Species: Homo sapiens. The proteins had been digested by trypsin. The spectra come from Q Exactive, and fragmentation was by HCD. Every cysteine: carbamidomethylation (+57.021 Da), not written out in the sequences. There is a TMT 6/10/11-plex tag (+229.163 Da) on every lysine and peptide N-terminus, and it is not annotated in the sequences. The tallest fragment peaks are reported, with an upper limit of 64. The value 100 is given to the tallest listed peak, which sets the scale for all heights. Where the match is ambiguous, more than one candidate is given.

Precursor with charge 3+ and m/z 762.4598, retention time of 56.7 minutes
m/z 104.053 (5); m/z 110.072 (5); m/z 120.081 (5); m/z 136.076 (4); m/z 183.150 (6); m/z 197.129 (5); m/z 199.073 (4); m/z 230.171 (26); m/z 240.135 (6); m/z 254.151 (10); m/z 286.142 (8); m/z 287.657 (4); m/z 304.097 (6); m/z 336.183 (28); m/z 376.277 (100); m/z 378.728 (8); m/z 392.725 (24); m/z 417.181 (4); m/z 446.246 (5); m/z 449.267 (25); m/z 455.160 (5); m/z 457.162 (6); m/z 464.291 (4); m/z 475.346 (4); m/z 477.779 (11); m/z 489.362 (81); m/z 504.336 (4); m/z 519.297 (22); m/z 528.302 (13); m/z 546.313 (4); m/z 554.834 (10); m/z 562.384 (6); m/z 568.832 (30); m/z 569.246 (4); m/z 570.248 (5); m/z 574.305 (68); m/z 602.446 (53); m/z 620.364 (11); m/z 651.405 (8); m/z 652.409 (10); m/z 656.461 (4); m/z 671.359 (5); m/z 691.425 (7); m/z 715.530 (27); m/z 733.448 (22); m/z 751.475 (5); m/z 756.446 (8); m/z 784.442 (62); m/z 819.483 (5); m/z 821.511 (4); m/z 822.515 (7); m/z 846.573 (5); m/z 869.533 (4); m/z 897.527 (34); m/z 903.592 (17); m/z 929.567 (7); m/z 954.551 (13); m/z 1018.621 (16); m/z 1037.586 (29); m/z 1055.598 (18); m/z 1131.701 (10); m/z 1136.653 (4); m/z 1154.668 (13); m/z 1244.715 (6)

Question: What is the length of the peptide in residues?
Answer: Peptide length = 17 residues.

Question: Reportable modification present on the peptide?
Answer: No modifications to list.

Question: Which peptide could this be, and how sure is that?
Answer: {"ESQPLLGTVIDGMLLLK": "almost certain, 99%"}

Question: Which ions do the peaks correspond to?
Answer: [(104.053, "Imm-M"), (230.171, "cleaved tag"), (286.142, "internal IDG"), (304.097, "internal DGM"), (376.277, "y1"), (417.181, "internal IDGM"), (446.246, "b2"), (489.362, "y2"), (546.313, "a3"), (574.305, "b3"), (602.446, "y3"), (671.359, "b4"), (715.530, "y4"), (751.475, "y12++"), (756.446, "a5"), (784.442, "b5"), (846.573, "y5"), (869.533, "a6"), (897.527, "b6"), (903.592, "y6"), (954.551, "b7"), (1018.621, "y7"), (1037.586, "b8-H2O"), (1055.598, "b8"), (1131.701, "y8"), (1136.653, "b9-H2O"), (1154.668, "b9")]

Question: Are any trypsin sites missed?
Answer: No site was missed.

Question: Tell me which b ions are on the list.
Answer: b2, b3, b4, b5, b6, b7, b8 and b9.

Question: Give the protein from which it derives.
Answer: Liver carboxylesterase 1 (CES1, P23141), residues 314 to 330.

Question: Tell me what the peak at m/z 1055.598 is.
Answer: m/z 1055.598, ion b8, the first 8 residues (ESQPLLGT), charge 1+.